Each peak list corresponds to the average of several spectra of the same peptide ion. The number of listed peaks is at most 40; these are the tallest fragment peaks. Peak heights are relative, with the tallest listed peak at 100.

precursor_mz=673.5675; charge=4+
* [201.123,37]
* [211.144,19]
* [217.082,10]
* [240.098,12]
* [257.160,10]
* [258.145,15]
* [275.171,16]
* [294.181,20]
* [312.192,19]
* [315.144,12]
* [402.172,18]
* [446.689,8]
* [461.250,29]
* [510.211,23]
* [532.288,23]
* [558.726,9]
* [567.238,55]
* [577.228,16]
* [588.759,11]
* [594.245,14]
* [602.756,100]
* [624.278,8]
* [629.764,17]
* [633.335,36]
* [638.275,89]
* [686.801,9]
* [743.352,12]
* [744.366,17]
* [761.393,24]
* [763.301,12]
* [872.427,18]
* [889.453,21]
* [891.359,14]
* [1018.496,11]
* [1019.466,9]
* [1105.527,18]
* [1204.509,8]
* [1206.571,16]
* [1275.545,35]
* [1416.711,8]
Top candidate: HGGHGMWQQNAAPLTSEQQTAWQK (prob. 99%)
PTMs: none
Molecular formula: C116H171N37O36S
Monoisotopic mass: 2690.2408 Da
Matched intensity: 82%
Bond coverage: 15 of 23
Protein: Signaling pathway modulator ZraP (zraP, P0AAA9)
Location: 27-50
Order not shown by the fragments: H1-M6, Q8-N10, Q23-K24
Labelled peaks: 275.17 -> y2, 461.25 -> y3, 532.29 -> y4, 633.34 -> y5, 761.39 -> y6, 889.45 -> y7, 1018.50 -> y8, 1105.53 -> y9, 1206.57 -> y10, 1416.71 -> y12, 577.23 -> b6, 763.30 -> b7, 567.24 -> b10(2+), 1204.51 -> b11, 602.76 -> b11(2+), 402.17 -> b11(3+), 1275.55 -> b12, 638.28 -> b12(2+), 686.80 -> b13(2+), 257.16 -> y2-H2O, 258.15 -> y2-NH3, 872.43 -> y7-NH3, 558.73 -> b10-NH3(2+), 594.25 -> b11-NH3(2+), 629.76 -> b12-NH3(2+), 211.14 -> int(PL), 217.08 -> int(SE), 294.18 -> int(PLT-H2O), 312.19 -> int(PLT), 315.14 -> int(WQ)

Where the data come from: Sampled organism(s): Escherichia coli. Fragmentation was done with HCD.